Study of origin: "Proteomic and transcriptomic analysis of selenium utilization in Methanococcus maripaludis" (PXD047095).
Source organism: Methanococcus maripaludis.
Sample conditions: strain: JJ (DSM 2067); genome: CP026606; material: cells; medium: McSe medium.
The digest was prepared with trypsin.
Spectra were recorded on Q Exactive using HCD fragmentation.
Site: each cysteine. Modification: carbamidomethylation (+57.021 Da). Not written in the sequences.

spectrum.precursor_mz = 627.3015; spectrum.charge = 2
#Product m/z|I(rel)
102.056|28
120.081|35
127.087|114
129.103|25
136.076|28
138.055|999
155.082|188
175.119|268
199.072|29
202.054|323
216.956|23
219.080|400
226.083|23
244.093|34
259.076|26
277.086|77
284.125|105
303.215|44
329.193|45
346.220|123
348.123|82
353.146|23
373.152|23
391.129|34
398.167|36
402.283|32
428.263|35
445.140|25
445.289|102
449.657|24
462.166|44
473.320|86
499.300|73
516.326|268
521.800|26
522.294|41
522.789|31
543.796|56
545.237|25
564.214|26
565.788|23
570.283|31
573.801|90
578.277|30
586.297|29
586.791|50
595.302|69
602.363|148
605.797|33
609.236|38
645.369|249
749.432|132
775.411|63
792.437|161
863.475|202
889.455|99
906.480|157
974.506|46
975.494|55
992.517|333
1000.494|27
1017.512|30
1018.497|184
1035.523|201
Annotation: 219.08 = b2, 516.33 = y4, 175.12 = y1, 645.37 = y5, 1035.52 = y8, 155.08 = b2-64, 1018.50 = y8-17, 792.44 = y6, 906.48 = y7, 346.22 = y2, 284.13 = b3-64, 445.29 = y3, 889.46 = y7-17, 348.12 = b3, 277.09 = internal M(ox)E, 499.30 = y4-17, 595.30 = prec-64^2, 775.41 = y6-17, 329.19 = y2-17, 462.17 = b4, 609.24 = b5, 398.17 = b4-64, 428.26 = y3-17, 120.08 = Imm-F, 391.13 = internal M(ox)EN, 244.09 = internal EN, 1017.51 = y8-18, 102.06 = Imm-E, 259.08 = internal M(ox)E-18, 545.24 = b5-64, 445.14 = b4-17, 226.08 = internal EN-18
ID: AM(ox)ENFEAVK(carb)R
Confidence in the match: fairly confident
Close rivals: none close
Modified residues: oxidation on M2 and carbamylation on K9
Precursor error: +1.1 ppm
Intensity explained: 51%
Backbone bonds with an ion: 8 of 9
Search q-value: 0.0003
Observed mass: 1252.588 Da
Residues whose order the peaks leave open: A1-M2